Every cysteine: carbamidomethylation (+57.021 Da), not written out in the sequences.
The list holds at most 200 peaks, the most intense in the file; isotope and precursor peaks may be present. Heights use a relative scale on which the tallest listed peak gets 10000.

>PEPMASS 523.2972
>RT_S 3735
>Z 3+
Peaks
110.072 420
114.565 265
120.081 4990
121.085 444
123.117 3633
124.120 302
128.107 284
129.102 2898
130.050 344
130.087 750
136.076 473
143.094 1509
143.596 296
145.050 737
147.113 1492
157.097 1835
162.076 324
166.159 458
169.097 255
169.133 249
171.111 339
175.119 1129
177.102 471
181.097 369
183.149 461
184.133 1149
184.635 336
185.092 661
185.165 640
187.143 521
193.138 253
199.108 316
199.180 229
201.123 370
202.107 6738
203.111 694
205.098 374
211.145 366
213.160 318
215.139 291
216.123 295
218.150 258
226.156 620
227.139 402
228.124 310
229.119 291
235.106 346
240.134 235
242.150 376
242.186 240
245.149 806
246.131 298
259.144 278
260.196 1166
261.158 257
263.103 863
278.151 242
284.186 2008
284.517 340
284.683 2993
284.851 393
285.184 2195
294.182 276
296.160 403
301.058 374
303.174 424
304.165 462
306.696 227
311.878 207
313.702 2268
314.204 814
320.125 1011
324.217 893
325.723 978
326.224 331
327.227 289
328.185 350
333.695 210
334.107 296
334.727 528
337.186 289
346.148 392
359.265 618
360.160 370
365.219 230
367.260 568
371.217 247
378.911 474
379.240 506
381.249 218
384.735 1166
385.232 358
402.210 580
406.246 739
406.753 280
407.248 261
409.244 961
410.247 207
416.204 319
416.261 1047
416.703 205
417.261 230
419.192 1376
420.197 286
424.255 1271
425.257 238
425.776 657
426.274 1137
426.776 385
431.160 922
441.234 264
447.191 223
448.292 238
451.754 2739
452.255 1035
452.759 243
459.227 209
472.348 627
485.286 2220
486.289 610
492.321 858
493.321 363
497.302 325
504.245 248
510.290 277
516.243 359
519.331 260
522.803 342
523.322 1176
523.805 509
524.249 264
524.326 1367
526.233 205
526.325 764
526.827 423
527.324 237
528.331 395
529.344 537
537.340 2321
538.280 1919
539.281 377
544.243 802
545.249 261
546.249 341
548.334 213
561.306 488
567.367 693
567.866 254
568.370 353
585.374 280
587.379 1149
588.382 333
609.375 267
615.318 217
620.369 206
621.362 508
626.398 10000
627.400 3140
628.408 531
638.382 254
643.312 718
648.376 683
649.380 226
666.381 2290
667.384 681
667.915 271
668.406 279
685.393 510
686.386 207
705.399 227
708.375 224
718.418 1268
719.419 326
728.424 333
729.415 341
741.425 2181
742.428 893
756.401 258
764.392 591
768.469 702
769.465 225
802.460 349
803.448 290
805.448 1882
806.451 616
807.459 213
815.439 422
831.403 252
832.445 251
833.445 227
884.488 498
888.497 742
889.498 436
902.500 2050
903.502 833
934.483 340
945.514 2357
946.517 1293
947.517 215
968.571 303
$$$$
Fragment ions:
* 147.11 = y1 +K
* 260.20 = y2 +L
* 359.27 = y3 +V
* 472.35 = y4 +I
* 587.38 = y5 +D
* 718.42 = y6 +M
* 805.45 = y7 +S
* 902.50 = y8 +P
* 451.75 = y8(2+)
* 226.16 = b2 +KP
* 424.26 = b4 +PT
* 537.34 = b5 +L
* 666.38 = b6 +E
* 333.70 = b6(2+)
* 129.10 = y1-H2O
* 130.09 = y1-NH3
* 242.19 = y2-H2O
* 884.49 = y8-H2O
* 406.25 = b4-H2O
* 519.33 = b5-H2O
* 648.38 = b6-H2O
* 278.15 = internal PPT-H2O
* 296.16 = internal PPT
* 328.19 = internal DIV
* 334.11 = internal SMD
* 360.16 = internal MDI
* 409.24 = internal PPTL
* 431.16 = internal PSMD
* 441.23 = internal PTLE
* 447.19 = internal SMDI
* 459.23 = internal MDIV
* 544.24 = internal PSMDI
* 643.31 = internal PSMDIV
* 407.25 = b4-H2O+i
* 410.25 = internal PPTL+i
* 425.26 = b4+i
* 452.26 = y8(2+)+i
* 452.76 = y8(2+)+2i
* 545.25 = internal PSMDI+i
* 588.38 = y5+i
* 649.38 = b6-H2O+i
* 667.38 = b6+i
* 719.42 = y6+i
* 806.45 = y7+i
* 807.46 = y7+2i
* 903.50 = y8+i
Hits: {"KPPTLEPSMDIVLK": "99%"}
Chemical formula: C71H122N16O21S | Monoisotopic mass: 1566.8691 Da | Explained intensity: 25% | Bond coverage: 11 of 13 | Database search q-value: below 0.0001 | Source protein: Ribosome-binding protein 1 (Rrbp1, Q99PL5) | Residues: 1299-1312 | Measured neutral mass: 1566.870 Da

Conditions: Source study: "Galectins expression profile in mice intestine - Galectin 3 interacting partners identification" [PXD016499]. Species of origin: Mus musculus. Conditions of this sample: strain: C57BL/6; material: jejunum enterocytes. Peptides were generated by digestion with trypsin. Fragmentation: HCD.